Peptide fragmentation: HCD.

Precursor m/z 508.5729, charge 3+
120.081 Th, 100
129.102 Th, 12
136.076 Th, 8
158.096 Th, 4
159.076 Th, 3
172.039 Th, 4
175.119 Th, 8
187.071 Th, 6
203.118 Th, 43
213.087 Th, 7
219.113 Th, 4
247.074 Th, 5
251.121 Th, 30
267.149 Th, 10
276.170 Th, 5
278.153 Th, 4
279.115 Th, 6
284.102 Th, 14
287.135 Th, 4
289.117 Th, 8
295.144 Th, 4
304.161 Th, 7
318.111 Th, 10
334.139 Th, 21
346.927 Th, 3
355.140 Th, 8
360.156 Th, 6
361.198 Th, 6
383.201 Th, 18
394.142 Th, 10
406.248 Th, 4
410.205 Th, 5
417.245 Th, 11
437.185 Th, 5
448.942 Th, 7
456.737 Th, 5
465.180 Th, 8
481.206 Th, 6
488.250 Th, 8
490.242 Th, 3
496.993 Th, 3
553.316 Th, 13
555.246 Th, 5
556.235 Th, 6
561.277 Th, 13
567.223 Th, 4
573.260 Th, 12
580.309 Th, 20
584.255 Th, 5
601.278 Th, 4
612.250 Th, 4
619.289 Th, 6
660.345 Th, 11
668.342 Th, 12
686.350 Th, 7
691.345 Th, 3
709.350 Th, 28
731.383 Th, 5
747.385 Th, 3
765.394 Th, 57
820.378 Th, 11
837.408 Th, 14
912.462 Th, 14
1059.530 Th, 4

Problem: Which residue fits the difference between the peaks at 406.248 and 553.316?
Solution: Gap: 147.068 | Match: phenylalanine (F) | Residue mass: 147.068

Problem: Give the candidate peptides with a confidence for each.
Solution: FMDAFFPDFKKM
Estimated probability: 0.99

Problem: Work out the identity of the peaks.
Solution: [(120.08, "imm F"), (765.39, "y6"), (251.12, "a2"), (334.14, "internal DAF"), (383.20, "y6²⁺"), (912.46, "y7"), (553.32, "y4"), (668.34, "y5"), (394.14, "b3"), (267.15, "internal FF-CO"), (318.11, "internal MDA"), (488.25, "internal PDFK"), (465.18, "b4"), (213.09, "internal PD"), (360.16, "internal FPD"), (279.12, "b2"), (187.07, "internal DA"), (481.21, "internal DAFF"), (456.74, "y7²⁺"), (584.26, "a5"), (247.07, "internal MD"), (437.19, "a4"), (276.17, "internal FK"), (612.25, "b5"), (278.15, "y2"), (406.25, "y3"), (295.14, "internal FF"), (219.11, "internal AF"), (1059.53, "y8"), (159.08, "internal DA-CO"), (747.39, "y6-H2O")]